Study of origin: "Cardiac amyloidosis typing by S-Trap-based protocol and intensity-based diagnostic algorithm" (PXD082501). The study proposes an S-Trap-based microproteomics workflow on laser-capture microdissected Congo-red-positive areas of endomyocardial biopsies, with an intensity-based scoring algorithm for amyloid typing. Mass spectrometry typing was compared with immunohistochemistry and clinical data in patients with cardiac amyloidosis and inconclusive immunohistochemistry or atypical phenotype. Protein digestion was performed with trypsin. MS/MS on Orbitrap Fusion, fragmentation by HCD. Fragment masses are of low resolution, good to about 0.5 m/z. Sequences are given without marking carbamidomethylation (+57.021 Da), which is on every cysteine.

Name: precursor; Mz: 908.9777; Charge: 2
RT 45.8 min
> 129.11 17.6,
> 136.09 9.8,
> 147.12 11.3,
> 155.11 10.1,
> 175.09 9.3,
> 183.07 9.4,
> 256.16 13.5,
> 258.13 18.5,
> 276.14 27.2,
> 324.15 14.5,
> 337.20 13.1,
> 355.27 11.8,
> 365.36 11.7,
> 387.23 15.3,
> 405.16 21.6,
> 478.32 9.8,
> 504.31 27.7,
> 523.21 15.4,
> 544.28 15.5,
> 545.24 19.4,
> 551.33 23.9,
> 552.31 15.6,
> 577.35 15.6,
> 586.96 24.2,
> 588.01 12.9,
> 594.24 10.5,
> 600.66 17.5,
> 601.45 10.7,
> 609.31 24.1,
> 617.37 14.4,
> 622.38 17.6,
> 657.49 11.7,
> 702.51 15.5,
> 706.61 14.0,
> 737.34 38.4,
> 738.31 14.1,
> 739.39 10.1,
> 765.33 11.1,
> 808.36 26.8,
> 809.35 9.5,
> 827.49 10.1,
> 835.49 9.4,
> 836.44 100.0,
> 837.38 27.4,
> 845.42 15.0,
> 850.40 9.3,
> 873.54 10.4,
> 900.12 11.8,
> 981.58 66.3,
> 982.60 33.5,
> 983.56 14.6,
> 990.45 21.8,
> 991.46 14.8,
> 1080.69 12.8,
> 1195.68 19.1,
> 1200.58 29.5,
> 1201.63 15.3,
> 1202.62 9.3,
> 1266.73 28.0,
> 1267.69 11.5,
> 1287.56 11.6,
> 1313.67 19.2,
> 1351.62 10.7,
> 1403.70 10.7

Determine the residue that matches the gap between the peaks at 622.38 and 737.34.
Measured gap 114.96 versus residue mass 115.03: a match to aspartate (D).

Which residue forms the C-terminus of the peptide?
It is lysine (K).

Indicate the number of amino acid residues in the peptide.
It has 18 residues.

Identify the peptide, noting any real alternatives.
AGVGEHADVPGPIIVEEK, probability 99%

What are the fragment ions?
- b2, 129.11
- y1, 147.12
- y2-18, 258.13
- y2, 276.14
- y3-18, 387.23
- y3, 405.16
- y4, 504.31
- a6, 523.21
- b6, 551.33
- a7, 594.24
- y5, 617.37
- b7, 622.38
- b14^2+, 657.49
- y13^2+, 702.51
- b8, 737.34
- b8 iso1, 738.31
- y7, 827.49
- b9, 836.44
- b9 iso1, 837.38
- y17^2+, 873.54
- parent-18^2+, 900.12
- y9, 981.58
- y9 iso1, 982.60
- b11, 990.45
- b11 iso1, 991.46
- y10, 1080.69
- y11, 1195.68
- b13, 1200.58
- b13 iso1, 1201.63
- y12, 1266.73
- y12 iso1, 1267.69
- b14, 1313.67
- y13, 1403.70

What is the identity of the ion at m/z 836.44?
m/z 836.44 represents b9, namely the first 9 residues (AGVGEHADV), charge 1+.

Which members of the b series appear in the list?
b2, b6, b7, b8, b9, b11, b13 and b14.

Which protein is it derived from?
Titin (TTN, Q8WZ42), residues 23846 to 23863.

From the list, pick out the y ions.
y1, y2, y3, y4, y5, y7, y9, y10, y11, y12, y13 and y17.